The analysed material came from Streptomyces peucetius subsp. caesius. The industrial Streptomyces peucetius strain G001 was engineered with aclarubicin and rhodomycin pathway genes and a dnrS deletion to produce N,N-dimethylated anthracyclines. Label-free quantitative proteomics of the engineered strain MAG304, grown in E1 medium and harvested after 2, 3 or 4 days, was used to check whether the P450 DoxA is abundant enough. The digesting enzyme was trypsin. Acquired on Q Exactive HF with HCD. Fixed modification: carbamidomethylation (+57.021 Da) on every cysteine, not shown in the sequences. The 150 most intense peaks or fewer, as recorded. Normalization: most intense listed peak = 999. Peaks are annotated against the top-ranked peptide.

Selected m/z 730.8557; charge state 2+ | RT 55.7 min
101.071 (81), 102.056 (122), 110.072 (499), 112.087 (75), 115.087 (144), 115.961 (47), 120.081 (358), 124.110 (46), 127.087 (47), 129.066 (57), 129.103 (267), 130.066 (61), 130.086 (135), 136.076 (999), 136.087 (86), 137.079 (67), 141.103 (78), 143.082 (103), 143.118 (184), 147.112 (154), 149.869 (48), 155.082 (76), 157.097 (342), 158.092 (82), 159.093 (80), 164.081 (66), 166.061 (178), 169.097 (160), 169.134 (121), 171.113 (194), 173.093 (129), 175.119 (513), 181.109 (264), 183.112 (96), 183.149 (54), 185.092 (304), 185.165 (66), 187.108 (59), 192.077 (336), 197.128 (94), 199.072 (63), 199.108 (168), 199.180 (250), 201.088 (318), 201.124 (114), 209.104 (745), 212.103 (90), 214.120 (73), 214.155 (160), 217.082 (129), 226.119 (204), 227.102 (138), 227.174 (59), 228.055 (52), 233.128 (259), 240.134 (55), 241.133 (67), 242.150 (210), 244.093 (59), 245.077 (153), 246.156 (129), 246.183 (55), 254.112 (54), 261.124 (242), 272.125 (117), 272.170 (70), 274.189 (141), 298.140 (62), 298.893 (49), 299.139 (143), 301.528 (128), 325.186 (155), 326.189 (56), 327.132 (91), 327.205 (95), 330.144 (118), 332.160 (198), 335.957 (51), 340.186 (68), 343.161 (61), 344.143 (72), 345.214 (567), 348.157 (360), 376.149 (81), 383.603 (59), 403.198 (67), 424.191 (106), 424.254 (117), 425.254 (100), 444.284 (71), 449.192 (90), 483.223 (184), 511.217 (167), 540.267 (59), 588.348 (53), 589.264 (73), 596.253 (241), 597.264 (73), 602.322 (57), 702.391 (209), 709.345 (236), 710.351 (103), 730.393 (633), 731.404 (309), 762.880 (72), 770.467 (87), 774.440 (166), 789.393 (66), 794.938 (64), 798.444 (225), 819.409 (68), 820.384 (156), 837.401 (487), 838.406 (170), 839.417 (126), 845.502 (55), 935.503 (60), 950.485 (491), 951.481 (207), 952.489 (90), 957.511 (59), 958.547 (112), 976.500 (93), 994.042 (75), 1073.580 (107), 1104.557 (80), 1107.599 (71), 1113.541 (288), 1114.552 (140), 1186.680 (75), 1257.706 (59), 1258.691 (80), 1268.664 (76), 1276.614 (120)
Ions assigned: 175.119 [y1+] | 449.192 [y3+] | 596.253 [y4+] | 709.345 [y5+] | 837.401 [y6+] | 950.485 [y7+] | 1113.541 [y8+] | 1276.614 [y9+] | 185.092 [b2+] | 348.157 [b3+] | 511.217 [b4+] | 158.092 [y1-NH3+] | 820.384 [y6-NH3+] | 330.144 [b3-H2O+] | 157.097 [a2+] | 483.223 [a4+] | 101.071 [immonium Q] | 112.087 [immonium R-NH3] | 120.081 [immonium F] | 136.076 [immonium Y] | 137.079 [immonium Y isotope] | 710.351 [y5+ isotope] | 838.406 [y6+ isotope] | 839.417 [y6+ 2nd isotope] | 951.481 [y7+ isotope] | 952.489 [y7+ 2nd isotope] | 1114.552 [y8+ isotope]
Potential peptides:
1. SPYYIQLFCNR 99%
PTMs: only the fixed ones
Elemental formula: C67H97N17O18S
Monoisotopic mass: 1459.6918 Da
Backbone bonds with an ion: 8 of 10
Probably co-isolated: AEAAAADPYAALDLATGKLEAR, charge 3, m/z 730.05; its peaks: 201.088 [b2+] | 246.156 [y2+] | 272.125 [b3+] | 343.161 [b4+] | 1186.680 [y11+] | 1257.706 [y12+]